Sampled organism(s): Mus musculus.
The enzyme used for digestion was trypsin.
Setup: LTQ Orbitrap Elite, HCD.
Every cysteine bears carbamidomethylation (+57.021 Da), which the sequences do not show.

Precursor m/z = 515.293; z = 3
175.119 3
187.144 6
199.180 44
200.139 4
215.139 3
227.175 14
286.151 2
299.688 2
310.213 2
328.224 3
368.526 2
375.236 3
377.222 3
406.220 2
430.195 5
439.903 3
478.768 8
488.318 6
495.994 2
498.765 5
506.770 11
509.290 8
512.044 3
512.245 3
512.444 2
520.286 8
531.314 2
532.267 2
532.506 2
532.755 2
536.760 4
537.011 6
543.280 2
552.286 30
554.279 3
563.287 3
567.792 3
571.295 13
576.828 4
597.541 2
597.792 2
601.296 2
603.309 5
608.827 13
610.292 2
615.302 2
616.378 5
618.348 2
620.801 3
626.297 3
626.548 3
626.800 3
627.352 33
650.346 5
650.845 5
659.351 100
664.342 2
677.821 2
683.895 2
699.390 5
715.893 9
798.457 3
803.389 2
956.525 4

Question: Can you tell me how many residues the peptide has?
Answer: Length: 14 residues.

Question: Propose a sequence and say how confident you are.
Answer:
1) LITIM(ox)GTVKPNANR (confidence 0.99)

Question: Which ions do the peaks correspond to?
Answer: 175.12 (y1) | 187.14 (internal IT-CO) | 199.18 (a2) | 215.14 (internal IT) | 227.18 (b2) | 286.15 (y5^2+) | 310.21 (b3-H2O) | 328.22 (b3) | 406.22 (y11^3+) | 439.90 (y12^3+) | 478.77 (y9^2+) | 509.29 (precursor-H2O^3+) | 520.29 (y10-CH4SO^2+) | 543.28 (y10-H2O^2+) | 552.29 (y10^2+) | 571.30 (y5) | 576.83 (y11-CH4SO^2+) | 608.83 (y11^2+) | 627.35 (b6-H2O) | 650.35 (y12-H2O^2+) | 650.85 (y12-H2O^2+ isotope) | 659.35 (y12^2+) | 683.90 (y13-CH4SO^2+) | 699.39 (y6) | 715.89 (y13^2+) | 798.46 (y7) | 956.53 (y9)